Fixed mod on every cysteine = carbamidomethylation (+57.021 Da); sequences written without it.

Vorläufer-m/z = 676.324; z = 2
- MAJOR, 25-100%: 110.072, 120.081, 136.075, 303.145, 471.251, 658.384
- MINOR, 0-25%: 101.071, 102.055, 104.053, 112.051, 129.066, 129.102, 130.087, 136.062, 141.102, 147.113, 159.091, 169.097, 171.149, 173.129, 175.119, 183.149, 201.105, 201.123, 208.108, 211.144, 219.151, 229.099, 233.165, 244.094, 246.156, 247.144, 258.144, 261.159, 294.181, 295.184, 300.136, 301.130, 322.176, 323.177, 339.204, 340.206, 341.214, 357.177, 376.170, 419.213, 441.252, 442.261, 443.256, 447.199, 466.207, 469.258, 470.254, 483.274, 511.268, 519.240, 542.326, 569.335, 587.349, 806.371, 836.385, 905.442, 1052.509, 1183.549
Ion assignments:
147.113  y1
519.240  y4
806.371  y7
905.442  y8
1052.509  y9
1183.549  y10
169.097  b2
300.136  b3
129.102  y1-18
130.087  y1-17
258.144  y2-18
141.102  a2
376.170  internal-PMF
102.055  imm. E
104.053  imm. M
120.081  imm. F
Rank 1: APMFVMGVNEEK (firm, 99%)
PTMs: none
Theoretical neutral mass: 1350.6312 Da
Matched intensity: 28%
Cleavages seen: 6 of 11
Precursor neutral mass: 1350.633 Da
Cleavage: one end was not made by the enzyme
Order not fixed by the main ion series: A1-P2, M6-V8, N9-E11

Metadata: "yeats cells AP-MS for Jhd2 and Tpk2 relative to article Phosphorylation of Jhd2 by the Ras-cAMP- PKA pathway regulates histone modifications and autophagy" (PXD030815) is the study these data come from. In terms of species, the sample is from Saccharomyces cerevisiae. Recorded for this sample: material: affinity-purified protein complexes from cell lysate; medium: YPD rich medium; time: grown to OD600 1.0; extract: anti-FLAG or IgG bead affinity purification, on-bead trypsin digest. Proteolysis was carried out with trypsin. Tandem mass spectra were obtained on Q Exactive HF by means of HCD fragmentation.